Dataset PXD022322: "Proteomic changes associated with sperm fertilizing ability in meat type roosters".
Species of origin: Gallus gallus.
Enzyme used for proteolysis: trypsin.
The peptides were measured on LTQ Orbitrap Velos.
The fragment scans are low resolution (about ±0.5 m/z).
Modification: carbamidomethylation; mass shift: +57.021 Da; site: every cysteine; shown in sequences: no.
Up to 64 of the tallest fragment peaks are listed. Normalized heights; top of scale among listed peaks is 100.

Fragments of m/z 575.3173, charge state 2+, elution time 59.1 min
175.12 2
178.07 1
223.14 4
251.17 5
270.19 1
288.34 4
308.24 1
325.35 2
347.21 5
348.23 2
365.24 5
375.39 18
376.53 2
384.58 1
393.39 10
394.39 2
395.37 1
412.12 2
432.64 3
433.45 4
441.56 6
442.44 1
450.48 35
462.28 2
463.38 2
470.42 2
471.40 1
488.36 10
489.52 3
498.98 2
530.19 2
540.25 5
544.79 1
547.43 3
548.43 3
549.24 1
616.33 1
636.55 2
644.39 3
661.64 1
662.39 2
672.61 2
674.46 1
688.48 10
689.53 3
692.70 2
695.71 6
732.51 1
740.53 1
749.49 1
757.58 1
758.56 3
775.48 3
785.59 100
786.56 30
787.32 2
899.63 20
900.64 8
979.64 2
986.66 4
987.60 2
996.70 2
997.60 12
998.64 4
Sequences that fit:
1) YSNPLSLSIR | near certain, 99%
Precursor mass error: +0.9 ppm
Matched intensity: 74%
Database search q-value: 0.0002
From protein: 1-phosphatidylinositol 4,5-bisphosphate phosphodiesterase zeta-1 (PLCZ1, Q2VRL0)
Location: 507-516
Measured neutral mass: 1148.620 Da
Assignments: y3+ (375.39), y4+ (488.36), y6+ (688.48), y7+ (785.59), y7++ (393.39), y8+ (899.63), y8++ (450.48), y9+ (986.66), b2+ (251.17), b3+ (365.24), b7+ (775.48), b3-H2O+ (347.21), b6-H2O+ (644.39), b7-NH3+ (758.56), a2+ (223.14), a5+ (547.43), y3+ isotope (376.53), y4+ isotope (489.52), y6+ isotope (689.53), y7+ isotope (786.56), y8+ isotope (900.64), y9+ isotope (987.60)